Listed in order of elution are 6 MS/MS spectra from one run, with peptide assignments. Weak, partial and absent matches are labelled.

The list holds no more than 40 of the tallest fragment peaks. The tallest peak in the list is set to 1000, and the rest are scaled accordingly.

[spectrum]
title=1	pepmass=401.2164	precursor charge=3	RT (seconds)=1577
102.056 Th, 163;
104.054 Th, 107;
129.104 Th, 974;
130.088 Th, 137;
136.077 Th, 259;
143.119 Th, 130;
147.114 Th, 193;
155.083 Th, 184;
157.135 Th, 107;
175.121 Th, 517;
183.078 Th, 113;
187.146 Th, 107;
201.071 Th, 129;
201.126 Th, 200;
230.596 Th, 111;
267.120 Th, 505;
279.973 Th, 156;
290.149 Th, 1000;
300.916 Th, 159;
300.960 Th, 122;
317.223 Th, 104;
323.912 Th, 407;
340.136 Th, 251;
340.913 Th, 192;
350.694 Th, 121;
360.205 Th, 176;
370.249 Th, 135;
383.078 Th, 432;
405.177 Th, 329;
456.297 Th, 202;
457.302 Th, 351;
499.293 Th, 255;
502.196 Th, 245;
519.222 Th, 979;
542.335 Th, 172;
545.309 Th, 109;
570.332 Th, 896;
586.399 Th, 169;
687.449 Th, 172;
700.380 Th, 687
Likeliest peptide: KAAVEAINN(deam)DR (very strong, 99%)
Modified residues: deamidation on N9
Formula: C49H84N16O19
Annotated peaks: 102.06 is immonium E; 175.12 is y1; 290.15 is y2; 370.25 is b4; 405.18 is y3; 499.29 is b5; 502.20 is y4-NH3; 519.22 is y4; 542.34 is a6; 570.33 is b6

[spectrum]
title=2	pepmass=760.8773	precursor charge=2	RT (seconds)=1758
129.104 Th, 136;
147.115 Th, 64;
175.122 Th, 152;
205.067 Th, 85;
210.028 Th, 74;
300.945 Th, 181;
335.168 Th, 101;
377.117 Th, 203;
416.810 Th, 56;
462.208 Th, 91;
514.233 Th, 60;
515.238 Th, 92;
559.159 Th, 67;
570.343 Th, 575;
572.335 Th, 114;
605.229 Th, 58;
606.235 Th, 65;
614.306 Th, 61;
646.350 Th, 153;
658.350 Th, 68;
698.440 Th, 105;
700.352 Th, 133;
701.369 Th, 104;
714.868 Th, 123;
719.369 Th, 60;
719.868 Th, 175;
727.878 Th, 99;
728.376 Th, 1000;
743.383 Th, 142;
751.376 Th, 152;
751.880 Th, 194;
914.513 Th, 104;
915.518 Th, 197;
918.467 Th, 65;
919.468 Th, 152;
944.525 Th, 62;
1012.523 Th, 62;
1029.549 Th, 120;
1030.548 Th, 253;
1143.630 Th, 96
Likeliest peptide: M(ox)GGDIDSEKPGQIR isolated at M+2 (very strong, 99%)
Modified residues: oxidation on M1
Formula: C61H103N19O24S
Source protein: UDP-N-acetylglucosamine 1-carboxyvinyltransferase (murA, A0AB35FXE7)
Annotated peaks: 175.12 is y1; 205.07 is b2; 377.12 is b4; 570.34 is y5; 605.23 is b6; 606.24 is b6 iso1; 698.44 is y6; 727.88 is prec-CH4SO++; 728.38 is prec-CH4SO++ iso1; 914.51 is y8; 915.52 is y8 iso1; 1012.52 is y9-NH3; 1029.55 is y9; 1030.55 is y9 iso1

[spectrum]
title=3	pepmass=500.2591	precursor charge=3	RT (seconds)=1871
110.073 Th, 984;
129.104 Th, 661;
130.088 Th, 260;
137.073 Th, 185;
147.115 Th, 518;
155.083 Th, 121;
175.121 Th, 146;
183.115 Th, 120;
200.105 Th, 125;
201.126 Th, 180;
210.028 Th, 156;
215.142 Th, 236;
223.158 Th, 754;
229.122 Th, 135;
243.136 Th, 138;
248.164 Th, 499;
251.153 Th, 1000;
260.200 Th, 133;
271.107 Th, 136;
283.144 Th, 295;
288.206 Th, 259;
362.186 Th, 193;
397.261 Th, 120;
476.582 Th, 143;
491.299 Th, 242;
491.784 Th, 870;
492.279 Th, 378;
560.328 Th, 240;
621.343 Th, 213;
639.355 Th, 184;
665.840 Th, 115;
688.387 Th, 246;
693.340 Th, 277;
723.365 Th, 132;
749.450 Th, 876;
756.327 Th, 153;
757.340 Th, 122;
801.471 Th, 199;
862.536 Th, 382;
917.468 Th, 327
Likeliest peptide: LDAN(-nh3)GKPTTELNDK (very weak, 35%)
Annotated peaks: 129.10 is y1-H2O; 130.09 is y1-NH3; 147.12 is y1; 201.13 is a2; 229.12 is b2; 693.34 is y13++; 917.47 is y8

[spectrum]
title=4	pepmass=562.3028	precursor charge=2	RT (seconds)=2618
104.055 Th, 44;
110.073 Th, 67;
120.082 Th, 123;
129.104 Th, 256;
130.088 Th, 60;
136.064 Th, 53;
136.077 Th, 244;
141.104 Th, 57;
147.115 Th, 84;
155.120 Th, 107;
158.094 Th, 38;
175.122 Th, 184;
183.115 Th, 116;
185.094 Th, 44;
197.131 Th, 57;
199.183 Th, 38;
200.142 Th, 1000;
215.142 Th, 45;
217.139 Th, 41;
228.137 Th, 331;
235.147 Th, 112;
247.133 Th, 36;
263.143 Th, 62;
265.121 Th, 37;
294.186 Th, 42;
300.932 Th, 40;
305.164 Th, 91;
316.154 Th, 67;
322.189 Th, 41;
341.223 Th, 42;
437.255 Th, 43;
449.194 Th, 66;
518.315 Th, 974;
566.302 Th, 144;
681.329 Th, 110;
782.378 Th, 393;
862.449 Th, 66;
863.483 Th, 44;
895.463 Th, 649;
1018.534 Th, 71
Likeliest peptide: NIITDEYVR isolated at M+1 (very strong, 99%)
Modified residues: none
Formula: C49H79N13O17
Annotated peaks: 136.08 is immonium Y; 158.09 is y1-NH3; 175.12 is y1; 197.13 is int IT-H2O; 200.14 is a2; 215.14 is int IT; 228.14 is b2; 235.15 is int YV-CO; 263.14 is int YV; 341.22 is b3; 437.26 is y3; 566.30 is y4; 681.33 is y5; 782.38 is y6; 895.46 is y7

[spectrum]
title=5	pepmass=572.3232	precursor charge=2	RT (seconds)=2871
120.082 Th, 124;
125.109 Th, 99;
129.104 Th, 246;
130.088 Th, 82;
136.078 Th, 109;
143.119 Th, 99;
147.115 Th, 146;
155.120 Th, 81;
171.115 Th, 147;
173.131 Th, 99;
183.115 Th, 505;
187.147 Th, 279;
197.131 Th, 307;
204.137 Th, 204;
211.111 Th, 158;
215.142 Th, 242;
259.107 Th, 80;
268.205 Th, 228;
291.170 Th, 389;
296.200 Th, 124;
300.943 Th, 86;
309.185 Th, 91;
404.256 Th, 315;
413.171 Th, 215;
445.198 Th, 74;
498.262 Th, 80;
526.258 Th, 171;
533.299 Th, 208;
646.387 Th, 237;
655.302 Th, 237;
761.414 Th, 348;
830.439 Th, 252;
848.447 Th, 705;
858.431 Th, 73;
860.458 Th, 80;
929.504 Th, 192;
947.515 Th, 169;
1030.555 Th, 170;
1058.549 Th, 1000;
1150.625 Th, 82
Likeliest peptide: LT(-h2o)VSDLELSGK (weak, 40%); or LTVS(-h2o)DLELSGK (weak, 40%)
Same sequence; the site is what is uncertain.
Annotated peaks under the best match: 129.10 is y1-H2O; 130.09 is y1-NH3; 147.12 is y1; 155.12 is int T(-h2o)V-CO; 183.12 is int T(-h2o)V; 197.13 is b2; 204.14 is y2; 268.21 is a3; 291.17 is y3; 296.20 is b3; 404.26 is y4; 445.20 is int SDLE; 498.26 is b5; 533.30 is y5; 646.39 is y6; 761.41 is y7; 830.44 is y8-H2O; 848.45 is y8; 929.50 is y9-H2O; 947.52 is y9; 1030.56 is y10

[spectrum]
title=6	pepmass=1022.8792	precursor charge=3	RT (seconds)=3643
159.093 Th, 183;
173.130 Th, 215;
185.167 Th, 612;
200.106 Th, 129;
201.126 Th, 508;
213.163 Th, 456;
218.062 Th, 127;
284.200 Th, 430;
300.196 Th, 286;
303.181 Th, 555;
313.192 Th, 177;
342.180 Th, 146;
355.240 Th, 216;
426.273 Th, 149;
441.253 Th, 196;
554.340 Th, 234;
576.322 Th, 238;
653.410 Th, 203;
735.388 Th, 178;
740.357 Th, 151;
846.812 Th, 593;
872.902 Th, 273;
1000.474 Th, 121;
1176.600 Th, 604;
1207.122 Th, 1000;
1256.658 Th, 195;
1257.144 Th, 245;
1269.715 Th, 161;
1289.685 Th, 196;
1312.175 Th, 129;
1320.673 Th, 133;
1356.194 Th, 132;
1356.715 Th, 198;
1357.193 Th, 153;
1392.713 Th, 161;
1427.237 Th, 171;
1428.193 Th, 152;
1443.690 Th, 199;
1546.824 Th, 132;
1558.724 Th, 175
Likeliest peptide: VIAAAQVPIISSVGHETDNTLVDFVADQR isolated at M+1 (strong, 90%)
Modified residues: none
Formula: C134H217N37O45
Source protein: Exodeoxyribonuclease 7 large subunit (xseA, A0AB35FZW7)
Annotated peaks: 173.13 is int IS-CO; 185.17 is a2; 200.11 is int AQ; 201.13 is int IS; 213.16 is b2; 284.20 is b3; 303.18 is y2; 342.18 is int AAAQ; 355.24 is b4; 426.27 is b5; 554.34 is b6; 653.41 is b7; 735.39 is y6; 1207.12 is y22++; 1256.66 is y23++; 1312.18 is y24-NH3++; 1320.67 is y24++; 1356.19 is y25++; 1392.71 is y12; 1427.24 is y27++

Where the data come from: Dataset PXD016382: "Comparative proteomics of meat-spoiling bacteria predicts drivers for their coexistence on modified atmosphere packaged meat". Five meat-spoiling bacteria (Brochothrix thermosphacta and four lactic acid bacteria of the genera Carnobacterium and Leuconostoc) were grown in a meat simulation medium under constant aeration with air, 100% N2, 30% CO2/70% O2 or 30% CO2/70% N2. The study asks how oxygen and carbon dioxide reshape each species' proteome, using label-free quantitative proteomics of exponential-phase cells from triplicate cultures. The sample: material: bacterial cells; medium: meat simulation medium; time: exponential growth phase. Peptides were produced with trypsin as the protease. Spectra from Q Exactive HF-X, fragmentation method HCD.